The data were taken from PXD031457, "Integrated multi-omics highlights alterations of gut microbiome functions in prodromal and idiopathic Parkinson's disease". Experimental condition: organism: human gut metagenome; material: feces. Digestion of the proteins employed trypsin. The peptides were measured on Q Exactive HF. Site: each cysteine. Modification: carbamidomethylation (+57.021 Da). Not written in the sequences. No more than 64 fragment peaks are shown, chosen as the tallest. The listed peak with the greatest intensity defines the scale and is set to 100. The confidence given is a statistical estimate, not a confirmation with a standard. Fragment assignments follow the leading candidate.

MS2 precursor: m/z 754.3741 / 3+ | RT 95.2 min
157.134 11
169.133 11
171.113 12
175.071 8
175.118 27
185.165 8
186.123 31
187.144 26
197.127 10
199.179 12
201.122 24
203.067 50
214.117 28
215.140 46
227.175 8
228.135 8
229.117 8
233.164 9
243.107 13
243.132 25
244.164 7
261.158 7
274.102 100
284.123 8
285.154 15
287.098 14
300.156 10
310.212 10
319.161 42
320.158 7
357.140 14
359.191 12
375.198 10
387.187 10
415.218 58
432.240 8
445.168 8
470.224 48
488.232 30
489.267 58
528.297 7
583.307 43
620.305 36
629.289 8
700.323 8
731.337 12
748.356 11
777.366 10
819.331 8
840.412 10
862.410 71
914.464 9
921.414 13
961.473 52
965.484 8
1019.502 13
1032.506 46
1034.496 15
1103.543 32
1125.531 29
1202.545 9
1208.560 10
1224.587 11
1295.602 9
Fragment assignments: 319.161 is y3 +GDK; 432.240 is y4 +L; 489.267 is y5 +G; 620.305 is y6 +M; 748.356 is y7 +Q; 862.410 is y8 +N; 961.473 is y9 +V; 1032.506 is y10 +A; 1103.543 is y11 +A; 203.067 is b2 +SD; 274.102 is b3 +A; 387.187 is b4 +I; 488.232 is b5 +T; 415.218 is y4-17; 731.337 is y7-17; 470.224 is b5-18; 583.307 is b6-18; 175.071 is a2; 359.191 is a4; 171.113 is internal IG; 186.123 is internal VN-28; 187.144 is internal IT-28; 197.127 is internal IT-18; 199.179 is internal II-28; 214.117 is internal VN; 215.140 is internal IT; 227.175 is internal II; 228.135 is internal IGG; 243.107 is internal NQ; 285.154 is internal AVN; 287.098 is internal GGGD; 300.156 is internal DAI; 320.158 is y3 isotope
Match: SDAITIIGGGDSAAAVNQMGLGDK
P(correct): 99%
Runners-up: none
Molecular formula: C93H157N27O36S
Calculated mass: 2260.1005 Da
Error: -0.0 ppm
Share of listed intensity explained: 73%
Backbone bonds with an ion: 13 of 23
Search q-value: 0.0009
Residues whose order the peaks leave open: S1-D2, I6-A13, G22-K24